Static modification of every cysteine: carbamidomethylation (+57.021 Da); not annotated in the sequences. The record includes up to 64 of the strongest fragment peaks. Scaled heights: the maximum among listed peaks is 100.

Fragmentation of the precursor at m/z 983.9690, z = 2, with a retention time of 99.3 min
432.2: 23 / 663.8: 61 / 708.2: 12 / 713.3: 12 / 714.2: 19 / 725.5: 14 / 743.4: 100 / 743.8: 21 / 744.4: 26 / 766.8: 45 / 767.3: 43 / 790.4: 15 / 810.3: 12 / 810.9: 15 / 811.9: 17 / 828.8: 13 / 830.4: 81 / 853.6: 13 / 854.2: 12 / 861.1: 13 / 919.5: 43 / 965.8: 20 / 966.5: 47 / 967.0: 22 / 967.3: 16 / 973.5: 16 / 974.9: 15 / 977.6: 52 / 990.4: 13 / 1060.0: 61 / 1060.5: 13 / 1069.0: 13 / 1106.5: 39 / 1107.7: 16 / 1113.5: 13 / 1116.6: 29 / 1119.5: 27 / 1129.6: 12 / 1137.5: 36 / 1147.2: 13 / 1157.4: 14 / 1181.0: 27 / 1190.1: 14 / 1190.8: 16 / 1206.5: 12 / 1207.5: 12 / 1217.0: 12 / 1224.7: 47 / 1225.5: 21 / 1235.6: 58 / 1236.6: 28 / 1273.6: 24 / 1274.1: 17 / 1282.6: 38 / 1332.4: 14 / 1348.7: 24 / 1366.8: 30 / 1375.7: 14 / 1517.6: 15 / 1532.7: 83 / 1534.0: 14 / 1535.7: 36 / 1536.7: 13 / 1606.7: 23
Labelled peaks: y4 = 432.2 | y7 +PTI = 743.4 | y8 +S = 830.4 | y9 +F = 977.6 | y10 +E = 1106.5 | y11 +E = 1235.6 | y12 +L = 1348.7 | y14 +PS = 1532.7 | y14++ = 766.8 | y15++ +S = 810.3 | b9 = 990.4 | b10 +F = 1137.5 | b11 +S = 1224.7 | b14 +PTI = 1535.7 | b15 +A = 1606.7 | b10-H2O = 1119.5 | b11-H2O = 1206.5 | b14-H2O = 1517.6 | prec-H2O++ = 974.9 | y10 isotope = 1107.7 | b11 isotope = 1225.5 | y11 isotope = 1236.6 | b14 isotope = 1536.7
Likeliest peptide: AEFSPSLEEFSPTIAGER (prob. 0.99)
Modified residues: none; Precursor mass error: -4.3 ppm; Intensity explained: 49%; Backbone bonds with an ion: 10 of 17; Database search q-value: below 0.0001; Protein match: Cation efflux protein transmembrane domain-containing protein (AB1Y20_011675, A0AB34IK33); Neutral mass: 1965.923 Da

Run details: This one is from Prymnesium parvum. The sample: strain: 12B1; material: lyophilized cell pellet; extract: tryptic peptides (urea/SDS lysate). Digestion enzyme: trypsin. MS/MS on Orbitrap Fusion, fragmentation by CID. Fragment masses are of low resolution, good to about 0.5 m/z.